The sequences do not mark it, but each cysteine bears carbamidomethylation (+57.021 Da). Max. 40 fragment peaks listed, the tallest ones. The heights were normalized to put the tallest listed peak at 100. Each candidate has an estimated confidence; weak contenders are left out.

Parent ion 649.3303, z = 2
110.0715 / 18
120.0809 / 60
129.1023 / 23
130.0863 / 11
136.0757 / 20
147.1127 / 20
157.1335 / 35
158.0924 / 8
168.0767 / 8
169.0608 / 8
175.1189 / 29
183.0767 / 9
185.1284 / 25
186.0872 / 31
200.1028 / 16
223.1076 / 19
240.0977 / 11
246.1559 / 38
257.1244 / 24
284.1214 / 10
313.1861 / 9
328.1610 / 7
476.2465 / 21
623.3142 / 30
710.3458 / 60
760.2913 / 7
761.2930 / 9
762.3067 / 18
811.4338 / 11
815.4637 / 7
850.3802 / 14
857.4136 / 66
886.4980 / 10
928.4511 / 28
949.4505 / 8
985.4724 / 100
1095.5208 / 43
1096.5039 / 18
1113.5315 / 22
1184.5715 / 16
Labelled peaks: 175.1189 -> y1 | 246.1559 -> y2 | 476.2465 -> y4 | 623.3142 -> y5 | 710.3458 -> y6 | 857.4136 -> y7 | 928.4511 -> y8 | 985.4724 -> y9 | 1113.5315 -> y10 | 1184.5715 -> y11 | 185.1284 -> b2 | 313.1861 -> b3 | 158.0924 -> y1-NH3 | 1095.5208 -> y10-H2O | 1096.5039 -> y10-NH3 | 157.1335 -> a2 | 186.0872 -> internal-QG | 200.1028 -> internal-AQ | 257.1244 -> internal-AQG | 328.1610 -> internal-AQGA | 120.0809 -> immonium F
Top hit: IAQGAFSFTEAR (0.99)
Calculated monoisotopic mass: 1296.6463 Da | Mass error: -0.2 ppm | Share of listed intensity explained: 74% | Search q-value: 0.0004 | Observed mass: 1296.646 Da

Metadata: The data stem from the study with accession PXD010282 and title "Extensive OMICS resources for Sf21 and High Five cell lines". Species in the dataset: Spodoptera frugiperda and Trichoplusia ni. For digestion, trypsin was used. Charge deconvolution was applied to those fragments whose charge was readable.